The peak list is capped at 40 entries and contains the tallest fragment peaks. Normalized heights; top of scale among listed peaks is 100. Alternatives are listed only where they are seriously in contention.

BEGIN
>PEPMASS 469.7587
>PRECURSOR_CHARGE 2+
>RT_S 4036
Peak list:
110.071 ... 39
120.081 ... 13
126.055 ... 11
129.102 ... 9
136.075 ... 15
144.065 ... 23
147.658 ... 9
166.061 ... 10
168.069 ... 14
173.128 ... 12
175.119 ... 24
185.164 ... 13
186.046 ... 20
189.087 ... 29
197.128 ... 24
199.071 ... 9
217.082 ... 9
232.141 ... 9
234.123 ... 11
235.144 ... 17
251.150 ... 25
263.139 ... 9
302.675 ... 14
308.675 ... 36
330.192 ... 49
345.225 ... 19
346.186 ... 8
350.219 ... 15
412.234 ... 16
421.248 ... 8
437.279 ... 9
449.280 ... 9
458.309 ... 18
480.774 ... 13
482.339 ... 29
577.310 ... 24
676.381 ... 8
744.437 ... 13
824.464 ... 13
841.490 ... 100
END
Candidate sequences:
* VYVPFGTR, probability 90%
Formula: C45H67N11O11 | Error: +0.7 ppm | Explained intensity: 15% | Backbone bonds with an ion: 3 of 7 | Protein: proline dehydrogenase (Rv1188, O50444) | Position in protein: 287-294 | Organism: Mycobacterium tuberculosis
Labelled peaks: 120.081 = imm F, 136.075 = imm Y, 175.119 = y1, 235.144 = a2, 263.139 = b2, 577.310 = y5, 676.381 = y6
Probable second peptide in the scan: DTVIHPGTQLLGR (3+), giving 217.082 = b2, 232.141 = y2, 345.225 = y3, 458.309 = y4, 744.437 = y7, 841.490 = y8

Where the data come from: This sample is of Mycobacterium tuberculosis H37Rv origin. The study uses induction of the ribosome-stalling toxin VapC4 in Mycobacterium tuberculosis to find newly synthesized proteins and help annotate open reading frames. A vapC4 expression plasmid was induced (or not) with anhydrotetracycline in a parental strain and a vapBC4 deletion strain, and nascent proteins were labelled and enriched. The digest was prepared with trypsin. Spectra were acquired on Orbitrap Eclipse.